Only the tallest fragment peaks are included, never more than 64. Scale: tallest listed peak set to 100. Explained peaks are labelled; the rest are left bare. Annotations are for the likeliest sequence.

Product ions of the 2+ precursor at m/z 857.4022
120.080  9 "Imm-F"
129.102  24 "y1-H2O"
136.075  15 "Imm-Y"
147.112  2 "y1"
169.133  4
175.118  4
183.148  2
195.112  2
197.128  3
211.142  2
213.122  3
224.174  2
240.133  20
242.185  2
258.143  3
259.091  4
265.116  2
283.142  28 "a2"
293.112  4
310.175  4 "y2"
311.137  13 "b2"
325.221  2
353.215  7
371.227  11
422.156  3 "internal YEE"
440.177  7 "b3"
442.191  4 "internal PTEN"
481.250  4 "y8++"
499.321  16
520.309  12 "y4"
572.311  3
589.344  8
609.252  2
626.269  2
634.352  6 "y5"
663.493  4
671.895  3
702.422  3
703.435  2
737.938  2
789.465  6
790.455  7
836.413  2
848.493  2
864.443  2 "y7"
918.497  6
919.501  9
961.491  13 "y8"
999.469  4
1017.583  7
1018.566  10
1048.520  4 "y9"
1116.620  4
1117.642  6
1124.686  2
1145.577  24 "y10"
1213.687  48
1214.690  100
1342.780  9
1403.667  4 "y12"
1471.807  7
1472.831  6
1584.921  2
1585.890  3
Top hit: FYEEPSPTENPLYK - 99%
Molecular formula: C80H112N16O26
Theoretical neutral mass: 1712.7934 Da
Error: -2.1 ppm
Explained intensity: 33%
Cleavages seen: 10 of 13
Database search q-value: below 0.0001
Protein: Uncharacterized protein (MEDL_34138, A0A8S3SII0)
Residues: 70-83
Species: Mytilus edulis
Neutral mass: 1712.790 Da
Likely co-fragmented peptide: KLEKPVVESLPFGLR/2 at m/z 856.51, with y1 175.12, b2 242.19, b3 371.23, b4 499.32, y5 589.34, y6 702.42, y8 918.50, y11 1213.69

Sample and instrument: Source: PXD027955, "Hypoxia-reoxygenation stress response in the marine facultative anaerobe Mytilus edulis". The sample under study is from Mytilus edulis. Recorded for this sample: material: digestive gland mitochondria; extract: phosphoprotein enrichment; treatment: normoxic control. Enzyme used for proteolysis: trypsin. These spectra were measured on Q Exactive.